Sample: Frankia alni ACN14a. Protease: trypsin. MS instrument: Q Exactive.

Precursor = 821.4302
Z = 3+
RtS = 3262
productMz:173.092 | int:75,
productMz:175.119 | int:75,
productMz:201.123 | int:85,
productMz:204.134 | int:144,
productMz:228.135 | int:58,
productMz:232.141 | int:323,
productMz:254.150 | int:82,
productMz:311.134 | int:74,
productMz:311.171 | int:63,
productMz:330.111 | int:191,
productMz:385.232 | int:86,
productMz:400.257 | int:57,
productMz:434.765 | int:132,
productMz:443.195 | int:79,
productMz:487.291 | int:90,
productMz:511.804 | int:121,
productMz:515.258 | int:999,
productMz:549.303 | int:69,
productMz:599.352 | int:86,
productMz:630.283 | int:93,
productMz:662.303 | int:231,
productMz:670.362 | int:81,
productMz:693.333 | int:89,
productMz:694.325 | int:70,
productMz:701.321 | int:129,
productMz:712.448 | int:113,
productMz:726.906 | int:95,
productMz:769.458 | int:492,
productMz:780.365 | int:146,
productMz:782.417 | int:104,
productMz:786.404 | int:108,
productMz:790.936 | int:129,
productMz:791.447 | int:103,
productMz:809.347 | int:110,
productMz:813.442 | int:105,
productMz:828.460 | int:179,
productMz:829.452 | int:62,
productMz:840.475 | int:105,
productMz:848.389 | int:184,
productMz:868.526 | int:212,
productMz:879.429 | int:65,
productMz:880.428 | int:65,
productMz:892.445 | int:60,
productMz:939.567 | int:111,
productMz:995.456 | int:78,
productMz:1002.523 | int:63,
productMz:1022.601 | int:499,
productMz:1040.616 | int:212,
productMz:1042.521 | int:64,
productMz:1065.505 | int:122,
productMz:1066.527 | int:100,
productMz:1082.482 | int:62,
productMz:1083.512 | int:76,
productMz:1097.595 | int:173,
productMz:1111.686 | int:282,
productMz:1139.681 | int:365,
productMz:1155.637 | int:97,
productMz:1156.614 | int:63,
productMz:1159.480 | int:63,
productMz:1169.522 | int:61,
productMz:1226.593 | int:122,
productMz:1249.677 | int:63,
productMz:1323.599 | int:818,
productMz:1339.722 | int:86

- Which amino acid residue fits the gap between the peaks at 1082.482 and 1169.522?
  The distance between the peaks is 87.040, which fits the residue mass of serine (S), 87.032.

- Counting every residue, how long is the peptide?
  24 residues.

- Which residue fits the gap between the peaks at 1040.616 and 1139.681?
  A difference of 99.065 is observed; it matches valine (V), residue mass 99.068.

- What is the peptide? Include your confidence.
  RLVTEIGVATVPGSSFFADPADGR
Confidence: 0.99

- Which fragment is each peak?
  173.092 int AT, 175.119 y1+, 201.123 int VT, 228.135 int GVA, 232.141 y2+, 254.150 int VPG, 385.232 b7++, 434.765 b8++, 511.804 b10-H2O++, 515.258 y5+, 599.352 b5+, 630.283 y6+, 662.303 y13++, 701.321 y7+, 769.458 b7+, 848.389 y8+, 868.526 b8+, 939.567 b9+, 995.456 y9+, 1022.601 b10-H2O+, 1040.616 b10+, 1082.482 y10+, 1111.686 a11+, 1139.681 b11+, 1169.522 y11+, 1323.599 y13+

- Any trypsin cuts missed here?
  No cut occurred after R1, so the count is 1.

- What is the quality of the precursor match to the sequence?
  The calculated value is m/z 821.4273, and the resulting error is +3.5 ppm.

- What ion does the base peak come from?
  Assignment for m/z 515.258: y5+, i.e. the last 5 residues (PADGR), charge 1+.

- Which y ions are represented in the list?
  y1, y2, y5, y6, y7, y8, y9, y10, y11 and y13.